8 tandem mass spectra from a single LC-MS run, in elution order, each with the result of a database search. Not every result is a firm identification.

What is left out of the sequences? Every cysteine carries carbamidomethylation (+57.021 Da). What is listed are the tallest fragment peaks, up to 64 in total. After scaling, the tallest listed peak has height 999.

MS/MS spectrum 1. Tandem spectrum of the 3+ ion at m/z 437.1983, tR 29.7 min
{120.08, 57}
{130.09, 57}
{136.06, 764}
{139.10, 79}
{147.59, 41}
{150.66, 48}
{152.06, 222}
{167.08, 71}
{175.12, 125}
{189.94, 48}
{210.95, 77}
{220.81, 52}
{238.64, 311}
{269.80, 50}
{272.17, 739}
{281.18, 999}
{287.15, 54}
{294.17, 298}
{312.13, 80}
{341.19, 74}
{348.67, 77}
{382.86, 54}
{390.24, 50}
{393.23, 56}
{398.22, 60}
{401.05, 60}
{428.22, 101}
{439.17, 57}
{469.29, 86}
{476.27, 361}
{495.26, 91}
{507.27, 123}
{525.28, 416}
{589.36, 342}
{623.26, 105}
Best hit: RHVT(ph)LPSS(ph)PR [fairly confident]
Residues whose order the peaks leave open: R1-H2, T4-L5, P6-S7
Peak assignments:
m/z 147.59: b2^2+
m/z 175.12: y1
m/z 238.64: b4-98^2+
m/z 272.17: y2
m/z 294.17: b2
m/z 312.13: y5^2+
m/z 341.19: y3-98
m/z 393.23: b3
m/z 428.22: y4-98
m/z 439.17: y3
m/z 476.27: b4-98
m/z 525.28: y5-98
m/z 589.36: b5-98
m/z 623.26: y5

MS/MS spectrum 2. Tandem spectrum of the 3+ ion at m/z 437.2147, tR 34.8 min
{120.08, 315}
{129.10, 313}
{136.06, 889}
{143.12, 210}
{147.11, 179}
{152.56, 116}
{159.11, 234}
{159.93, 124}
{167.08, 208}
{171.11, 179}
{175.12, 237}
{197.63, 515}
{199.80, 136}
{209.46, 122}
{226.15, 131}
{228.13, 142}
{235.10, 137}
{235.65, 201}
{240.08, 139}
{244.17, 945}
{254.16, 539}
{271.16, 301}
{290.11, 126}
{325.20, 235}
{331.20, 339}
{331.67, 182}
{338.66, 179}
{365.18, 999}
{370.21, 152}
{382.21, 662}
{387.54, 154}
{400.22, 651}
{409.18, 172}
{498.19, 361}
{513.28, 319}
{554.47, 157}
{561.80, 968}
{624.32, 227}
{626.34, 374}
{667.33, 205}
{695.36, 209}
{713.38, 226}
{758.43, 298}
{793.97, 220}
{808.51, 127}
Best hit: APRPFGSVS(ph)SPK [leaning]; alternatively APRPFGSVSS(ph)PK [doubtful]
Peak assignments for the leading candidate:
m/z 120.08: Imm-F
m/z 129.10: y1-18
m/z 147.11: y1
m/z 226.15: y2-18
m/z 244.17: y2
m/z 325.20: b3
m/z 331.20: y3
m/z 400.22: y4-98
m/z 498.19: y4
m/z 626.34: b6
m/z 695.36: b7-18

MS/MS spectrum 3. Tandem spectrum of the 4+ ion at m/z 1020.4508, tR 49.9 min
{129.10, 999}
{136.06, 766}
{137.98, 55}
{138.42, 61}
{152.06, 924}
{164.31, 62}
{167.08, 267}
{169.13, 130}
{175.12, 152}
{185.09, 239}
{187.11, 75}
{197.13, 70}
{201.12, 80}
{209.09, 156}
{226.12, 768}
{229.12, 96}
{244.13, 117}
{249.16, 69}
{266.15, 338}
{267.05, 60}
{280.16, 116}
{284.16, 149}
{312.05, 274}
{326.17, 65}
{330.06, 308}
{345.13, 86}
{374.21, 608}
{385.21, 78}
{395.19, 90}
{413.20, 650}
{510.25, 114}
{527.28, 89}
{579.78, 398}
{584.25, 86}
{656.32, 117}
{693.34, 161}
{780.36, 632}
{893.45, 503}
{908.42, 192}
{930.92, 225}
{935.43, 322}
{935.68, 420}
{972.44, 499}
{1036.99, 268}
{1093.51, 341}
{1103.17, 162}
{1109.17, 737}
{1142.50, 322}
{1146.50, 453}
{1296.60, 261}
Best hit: DKPSVEPVEEYDYEDLKESSNS(ph)VSNHQLSGFDQAR [doubtful]; alternatively DKPSVEPVEEYDYEDLKESSNSVS(ph)NHQLSGFDQAR [doubtful]; alternatively DKPSVEPVEEYDYEDLKESS(ph)NSVSNHQLSGFDQAR [doubtful]; alternatively DKPSVEPVEEYDYEDLKES(ph)SNSVSNHQLSGFDQAR [doubtful]
Peak assignments for the leading candidate:
m/z 175.12: y1
m/z 226.12: b2-18
m/z 244.13: b2
m/z 266.15: internal PSV-18
m/z 284.16: internal PSV
m/z 326.17: internal VEP
m/z 374.21: y3
m/z 413.20: internal PSVE
m/z 510.25: b5-17
m/z 527.28: b5
m/z 579.78: y10^2+
m/z 656.32: b6
m/z 693.34: y6
m/z 780.36: y7
m/z 893.45: y8
m/z 908.42: y17-98^2+
m/z 1036.99: y19-98^2+
m/z 1093.51: b10-17
m/z 1142.50: y20^2+

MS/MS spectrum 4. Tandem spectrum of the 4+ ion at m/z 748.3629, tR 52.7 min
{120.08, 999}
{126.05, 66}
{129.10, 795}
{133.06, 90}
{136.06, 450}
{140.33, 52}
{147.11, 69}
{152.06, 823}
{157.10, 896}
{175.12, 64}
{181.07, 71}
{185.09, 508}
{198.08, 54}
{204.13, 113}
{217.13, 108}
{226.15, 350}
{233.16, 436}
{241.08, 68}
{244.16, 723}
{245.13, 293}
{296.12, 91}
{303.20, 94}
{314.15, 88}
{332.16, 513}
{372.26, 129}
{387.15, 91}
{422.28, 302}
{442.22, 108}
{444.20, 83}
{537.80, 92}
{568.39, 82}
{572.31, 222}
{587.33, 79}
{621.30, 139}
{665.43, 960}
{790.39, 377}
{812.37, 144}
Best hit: SPFIEEQLHTVLEKS(ph)PENS(ph)PPVKPK [fairly confident]
Residues whose order the peaks leave open: S1-P2, I4-S19, P21-V22
Peak assignments:
m/z 120.08: Imm-F
m/z 129.10: y1-18
m/z 147.11: y1
m/z 157.10: a2
m/z 185.09: b2
m/z 217.13: internal PF-28
m/z 226.15: y2-18
m/z 244.16: y2
m/z 245.13: internal PF
m/z 314.15: b3-18
m/z 332.16: b3
m/z 372.26: y3
m/z 387.15: internal EEQ
m/z 422.28: internal PPVK
m/z 537.80: y10-98^2+
m/z 568.39: y5
m/z 621.30: y11-98^2+
m/z 665.43: y6

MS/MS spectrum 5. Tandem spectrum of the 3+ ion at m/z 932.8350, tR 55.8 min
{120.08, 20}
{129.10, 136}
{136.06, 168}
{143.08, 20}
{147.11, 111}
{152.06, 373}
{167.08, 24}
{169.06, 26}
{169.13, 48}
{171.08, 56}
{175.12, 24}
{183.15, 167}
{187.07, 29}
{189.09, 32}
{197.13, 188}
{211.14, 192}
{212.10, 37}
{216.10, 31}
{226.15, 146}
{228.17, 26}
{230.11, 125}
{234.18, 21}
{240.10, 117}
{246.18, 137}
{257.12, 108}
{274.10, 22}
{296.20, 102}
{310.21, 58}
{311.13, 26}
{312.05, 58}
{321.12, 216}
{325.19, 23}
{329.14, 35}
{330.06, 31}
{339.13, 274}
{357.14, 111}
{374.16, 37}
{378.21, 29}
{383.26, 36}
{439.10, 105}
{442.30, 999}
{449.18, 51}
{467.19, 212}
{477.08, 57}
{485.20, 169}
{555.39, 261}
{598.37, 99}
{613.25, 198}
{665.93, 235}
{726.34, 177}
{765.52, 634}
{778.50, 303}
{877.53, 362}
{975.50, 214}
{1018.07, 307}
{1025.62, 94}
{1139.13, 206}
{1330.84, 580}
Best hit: EGSTQQLQTTS(ph)PKPLVQQPILPVVK [tentative]; alternatively EGSTQQLQTT(ph)SPKPLVQQPILPVVK [doubtful]; alternatively EGSTQQLQT(ph)TSPKPLVQQPILPVVK [doubtful]
Peak assignments for the leading candidate:
m/z 129.10: y1-18
m/z 147.11: y1
m/z 169.06: b2-18
m/z 169.13: internal PV-28
m/z 171.08: internal ST-18
m/z 183.15: internal PL-28
m/z 187.07: b2
m/z 189.09: internal ST
m/z 197.13: internal PV
m/z 211.14: internal PL
m/z 212.10: internal TQ-18
m/z 226.15: internal PK
m/z 228.17: y2-18
m/z 230.11: internal TQ
m/z 246.18: y2
m/z 257.12: internal QQ
m/z 274.10: b3
m/z 296.20: internal PVV
m/z 310.21: internal PLV
m/z 357.14: b4-18
m/z 374.16: internal GSTQ
m/z 383.26: y7^2+
m/z 442.30: y4
m/z 485.20: b5-18
m/z 555.39: y5
m/z 613.25: b6-18
m/z 665.93: y12^2+
m/z 726.34: b7-18
m/z 765.52: y7
m/z 778.50: y14^2+
m/z 1018.07: y18-18^2+
m/z 1139.13: y20-17^2+
m/z 1330.84: y12

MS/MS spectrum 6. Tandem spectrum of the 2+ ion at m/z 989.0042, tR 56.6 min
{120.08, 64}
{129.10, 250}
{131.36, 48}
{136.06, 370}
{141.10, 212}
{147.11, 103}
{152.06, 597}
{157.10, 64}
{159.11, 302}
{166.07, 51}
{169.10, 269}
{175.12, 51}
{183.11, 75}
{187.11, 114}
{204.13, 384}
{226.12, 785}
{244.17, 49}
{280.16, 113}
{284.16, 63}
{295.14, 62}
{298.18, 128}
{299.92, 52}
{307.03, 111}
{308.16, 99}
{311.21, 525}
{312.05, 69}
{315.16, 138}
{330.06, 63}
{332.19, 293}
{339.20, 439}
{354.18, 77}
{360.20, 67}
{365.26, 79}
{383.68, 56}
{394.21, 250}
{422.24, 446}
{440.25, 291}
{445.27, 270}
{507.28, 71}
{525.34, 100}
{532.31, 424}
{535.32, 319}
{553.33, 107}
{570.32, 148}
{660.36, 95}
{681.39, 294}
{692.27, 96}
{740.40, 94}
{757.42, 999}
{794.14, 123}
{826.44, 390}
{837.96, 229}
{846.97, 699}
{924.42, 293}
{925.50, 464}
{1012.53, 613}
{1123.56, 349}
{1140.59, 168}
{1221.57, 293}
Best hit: SVPAGLTLQSVS(ph)PQSLQGK [confident]
Residues whose order the peaks leave open: S1-V2, A4-V11
Peak assignments:
m/z 129.10: y1-18
m/z 147.11: y1
m/z 159.11: a2
m/z 169.10: b2-18
m/z 187.11: b2
m/z 204.13: y2
m/z 226.12: internal PQ
m/z 284.16: b3
m/z 315.16: y3-17
m/z 332.19: y3
m/z 339.20: internal PAGL
m/z 394.21: b5-18
m/z 440.25: internal PAGLT
m/z 445.27: y4
m/z 532.31: y5
m/z 553.33: internal PAGLTL
m/z 660.36: y6
m/z 757.42: y7
m/z 826.44: y8-98
m/z 846.97: y17-98^2+
m/z 924.42: y8
m/z 925.50: y9-98
m/z 1012.53: y10-98
m/z 1140.59: y11-98

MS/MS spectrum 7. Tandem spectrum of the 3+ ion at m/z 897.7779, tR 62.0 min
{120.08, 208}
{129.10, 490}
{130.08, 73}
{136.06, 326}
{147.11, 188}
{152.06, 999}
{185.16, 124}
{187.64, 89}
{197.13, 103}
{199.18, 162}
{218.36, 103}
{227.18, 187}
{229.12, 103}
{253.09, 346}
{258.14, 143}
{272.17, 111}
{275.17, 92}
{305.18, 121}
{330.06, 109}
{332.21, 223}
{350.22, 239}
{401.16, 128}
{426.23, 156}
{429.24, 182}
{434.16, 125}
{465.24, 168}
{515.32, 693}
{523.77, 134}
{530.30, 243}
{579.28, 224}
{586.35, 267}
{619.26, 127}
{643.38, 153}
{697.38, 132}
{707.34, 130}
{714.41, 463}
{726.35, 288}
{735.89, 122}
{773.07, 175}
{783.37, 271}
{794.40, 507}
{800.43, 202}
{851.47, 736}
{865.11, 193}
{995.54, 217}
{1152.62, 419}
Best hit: VIHDNFGIVEGLM(ox)TTVHAITAT(ph)QK [leaning]; alternatively VIHDNFGIVEGLM(ox)TTVHAIT(ph)ATQK [doubtful]
Peak assignments for the leading candidate:
m/z 120.08: Imm-F
m/z 129.10: y1-18
m/z 147.11: y1
m/z 185.16: a2
m/z 229.12: internal VE
m/z 253.09: internal HD
m/z 258.14: y2-17
m/z 275.17: y2
m/z 332.21: b3-18
m/z 350.22: b3
m/z 426.23: y8-98^2+
m/z 429.24: y4-98
m/z 434.16: internal DNFG
m/z 465.24: b4
m/z 530.30: y5-98
m/z 579.28: b5
m/z 643.38: y6-98
m/z 714.41: y7-98
m/z 726.35: b6
m/z 783.37: b7
m/z 851.47: y8-98
m/z 865.11: parent-98^3+
m/z 995.54: b9

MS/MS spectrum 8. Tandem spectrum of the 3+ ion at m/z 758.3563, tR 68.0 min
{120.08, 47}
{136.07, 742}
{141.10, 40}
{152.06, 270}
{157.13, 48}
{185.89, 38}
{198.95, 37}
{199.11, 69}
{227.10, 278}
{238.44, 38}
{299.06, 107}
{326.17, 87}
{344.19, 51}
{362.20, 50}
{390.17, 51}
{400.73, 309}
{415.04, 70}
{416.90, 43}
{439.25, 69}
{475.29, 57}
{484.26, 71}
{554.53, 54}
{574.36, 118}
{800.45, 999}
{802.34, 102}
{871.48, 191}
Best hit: TWTLCGT(ph)PEYLAPEVIQSK [tentative]; alternatively T(ph)WTLCGTPEYLAPEVIQSK [doubtful]; alternatively TWTLCGTPEY(ph)LAPEVIQSK [doubtful]; alternatively TWT(ph)LCGTPEYLAPEVIQSK [doubtful]
Peak assignments for the leading candidate:
m/z 199.11: internal PE-28
m/z 227.10: internal PE
m/z 326.17: internal PEV
m/z 344.19: y3-18
m/z 362.20: y3
m/z 390.17: internal PEY
m/z 400.73: y7^2+
m/z 439.25: internal PEVI
m/z 475.29: y4
m/z 484.26: b4-18
m/z 574.36: y5
m/z 800.45: y7
m/z 802.34: b7-98
m/z 871.48: y8

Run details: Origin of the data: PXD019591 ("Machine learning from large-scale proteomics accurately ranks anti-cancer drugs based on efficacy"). Sampled organism(s): Homo sapiens. Sample details: material: cancer cell line. Proteins were subjected to digestion with trypsin. Analysis was carried out on Q Exactive Plus.